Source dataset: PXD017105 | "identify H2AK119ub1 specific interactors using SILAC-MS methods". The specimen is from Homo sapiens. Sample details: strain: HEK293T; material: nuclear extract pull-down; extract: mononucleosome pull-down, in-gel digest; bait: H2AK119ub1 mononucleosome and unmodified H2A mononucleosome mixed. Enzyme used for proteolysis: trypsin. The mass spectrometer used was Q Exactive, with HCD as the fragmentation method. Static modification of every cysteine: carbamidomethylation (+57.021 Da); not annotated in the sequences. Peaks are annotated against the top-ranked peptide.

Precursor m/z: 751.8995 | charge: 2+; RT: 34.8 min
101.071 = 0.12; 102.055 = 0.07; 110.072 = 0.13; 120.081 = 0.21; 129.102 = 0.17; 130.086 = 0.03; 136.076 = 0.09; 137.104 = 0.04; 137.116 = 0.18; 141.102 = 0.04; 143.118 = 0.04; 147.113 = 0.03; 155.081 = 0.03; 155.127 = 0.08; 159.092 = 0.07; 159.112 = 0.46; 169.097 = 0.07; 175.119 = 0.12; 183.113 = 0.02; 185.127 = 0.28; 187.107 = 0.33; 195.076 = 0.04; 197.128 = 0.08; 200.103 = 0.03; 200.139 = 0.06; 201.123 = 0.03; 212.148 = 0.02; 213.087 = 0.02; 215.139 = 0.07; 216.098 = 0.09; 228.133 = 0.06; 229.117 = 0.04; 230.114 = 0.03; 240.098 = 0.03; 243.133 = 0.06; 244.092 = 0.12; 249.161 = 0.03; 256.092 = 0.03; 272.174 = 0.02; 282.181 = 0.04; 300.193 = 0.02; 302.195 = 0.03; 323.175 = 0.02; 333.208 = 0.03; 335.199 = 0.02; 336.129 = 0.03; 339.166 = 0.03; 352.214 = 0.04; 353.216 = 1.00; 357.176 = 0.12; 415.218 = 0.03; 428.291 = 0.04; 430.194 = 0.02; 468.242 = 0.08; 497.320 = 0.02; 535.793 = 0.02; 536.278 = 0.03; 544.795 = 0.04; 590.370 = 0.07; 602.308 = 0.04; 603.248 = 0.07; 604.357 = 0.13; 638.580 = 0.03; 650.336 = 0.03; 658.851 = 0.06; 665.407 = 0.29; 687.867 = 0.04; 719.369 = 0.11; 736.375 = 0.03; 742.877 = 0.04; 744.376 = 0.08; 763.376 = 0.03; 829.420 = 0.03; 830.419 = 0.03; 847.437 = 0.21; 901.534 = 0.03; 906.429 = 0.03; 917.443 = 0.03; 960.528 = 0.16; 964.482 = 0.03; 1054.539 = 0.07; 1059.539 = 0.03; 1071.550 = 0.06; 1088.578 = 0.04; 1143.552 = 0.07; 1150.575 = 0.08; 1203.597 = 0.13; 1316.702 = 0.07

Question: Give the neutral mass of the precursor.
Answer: First m/z − 1.00728, then × 2: 1501.784 Da.

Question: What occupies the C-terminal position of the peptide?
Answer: Arginine, symbol R.

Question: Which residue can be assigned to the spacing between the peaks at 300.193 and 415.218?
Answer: The interval measures 115.025 and matches aspartate (D), residue mass 115.027.

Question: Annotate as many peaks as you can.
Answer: 185.13 -> y1, 353.22 -> y3, 468.24 -> y4, 604.36 -> y5, 719.37 -> y6, 847.44 -> y7, 960.53 -> y8, 1088.58 -> y9, 544.80 -> y9++, 1203.60 -> y10, 602.31 -> y10++, 1316.70 -> y11, 658.85 -> y11++, 187.11 -> b2, 300.19 -> b3, 415.22 -> b4, 1150.58 -> b10, 829.42 -> y7-H2O, 830.42 -> y7-NH3, 1071.55 -> y9-NH3, 535.79 -> y9-H2O++, 536.28 -> y9-NH3++, 650.34 -> y11-NH3++, 169.10 -> b2-H2O, 282.18 -> b3-H2O, 159.11 -> a2, 201.12 -> internal-LD-CO, 213.09 -> internal-DP, 216.10 -> internal-DQ-CO, 229.12 -> internal-LD, 244.09 -> internal-DQ, 357.18 -> internal-LDQ, 101.07 -> Q immonium

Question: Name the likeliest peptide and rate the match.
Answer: SVLDQLQDK(+8)DPAR(+10), 99%

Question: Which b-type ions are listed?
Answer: b2, b3, b4 and b10.

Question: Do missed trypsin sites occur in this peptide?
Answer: None.